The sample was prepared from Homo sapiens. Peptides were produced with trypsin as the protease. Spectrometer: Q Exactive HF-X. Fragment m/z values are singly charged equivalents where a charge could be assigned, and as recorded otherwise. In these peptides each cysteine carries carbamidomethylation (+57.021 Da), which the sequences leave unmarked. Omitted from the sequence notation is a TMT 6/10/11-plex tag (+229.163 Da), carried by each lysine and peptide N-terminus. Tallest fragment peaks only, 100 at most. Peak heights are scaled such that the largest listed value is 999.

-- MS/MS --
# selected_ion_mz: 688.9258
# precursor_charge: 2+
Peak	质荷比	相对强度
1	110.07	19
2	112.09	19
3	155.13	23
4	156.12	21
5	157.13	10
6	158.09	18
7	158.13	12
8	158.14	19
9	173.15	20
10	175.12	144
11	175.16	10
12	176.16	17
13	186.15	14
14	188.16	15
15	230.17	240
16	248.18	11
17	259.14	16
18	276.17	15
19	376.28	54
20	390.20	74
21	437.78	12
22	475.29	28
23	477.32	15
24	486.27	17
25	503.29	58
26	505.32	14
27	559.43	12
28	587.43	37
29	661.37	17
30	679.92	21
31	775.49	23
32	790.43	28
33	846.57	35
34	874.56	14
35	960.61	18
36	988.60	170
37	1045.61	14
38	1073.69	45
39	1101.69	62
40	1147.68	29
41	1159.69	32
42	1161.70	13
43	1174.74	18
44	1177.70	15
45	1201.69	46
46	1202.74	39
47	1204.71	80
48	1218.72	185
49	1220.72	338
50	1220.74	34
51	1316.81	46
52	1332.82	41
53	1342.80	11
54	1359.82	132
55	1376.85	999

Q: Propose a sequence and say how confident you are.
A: {"KMGVNLTR": 0.99}

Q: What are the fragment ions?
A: R-NH3 immonium = 112.09 | y1-NH3 = 158.09 | y1 = 175.12 | intact tag = 230.17 | y2-NH3 = 259.14 | y2 = 276.17 | b4++ = 437.78 | y4-NH3 = 486.27 | a1 = 559.43 | b1 = 587.43 | prec-H2O++ = 679.92 | b3 = 775.49 | y7 = 790.43 | a4 = 846.57 | b4 = 874.56 | a5 = 960.61 | b5 = 988.60 | a6 = 1073.69 | b6 = 1101.69 | a7 = 1174.74 | b7 = 1202.74 | prec = 1376.85

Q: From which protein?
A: Pyrroline-5-carboxylate reductase 2 (PYCR2, Q96C36), residues 47 to 54.

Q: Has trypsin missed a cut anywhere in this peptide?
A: 1; cleavage was missed after K1.